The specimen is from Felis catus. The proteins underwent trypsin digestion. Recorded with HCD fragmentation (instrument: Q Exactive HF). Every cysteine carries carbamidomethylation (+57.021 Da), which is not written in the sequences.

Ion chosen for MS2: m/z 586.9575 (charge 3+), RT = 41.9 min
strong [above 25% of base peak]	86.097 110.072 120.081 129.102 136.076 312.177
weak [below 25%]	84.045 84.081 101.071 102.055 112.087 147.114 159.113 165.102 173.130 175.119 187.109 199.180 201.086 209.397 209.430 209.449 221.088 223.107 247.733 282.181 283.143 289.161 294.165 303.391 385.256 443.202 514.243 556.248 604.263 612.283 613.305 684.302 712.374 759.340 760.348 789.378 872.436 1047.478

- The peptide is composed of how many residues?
  A total of 16 residues.

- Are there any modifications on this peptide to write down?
  Negative.

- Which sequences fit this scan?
  AAYHAVVLSYGAEDHR (0.99)

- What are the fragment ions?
  136.076 -> immonium Y, 86.097 -> immonium L/I, 312.177 -> y2, 110.072 -> immonium H, 175.119 -> y1, 613.305 -> b6, 712.374 -> b7, 684.302 -> y6, 514.243 -> b5, 84.045 -> immonium E-H2O, 102.055 -> immonium E, 556.248 -> y4, 1047.478 -> y9, 294.165 -> y2-H2O, 443.202 -> b4, 112.087 -> immonium R-NH3, 201.086 -> int AE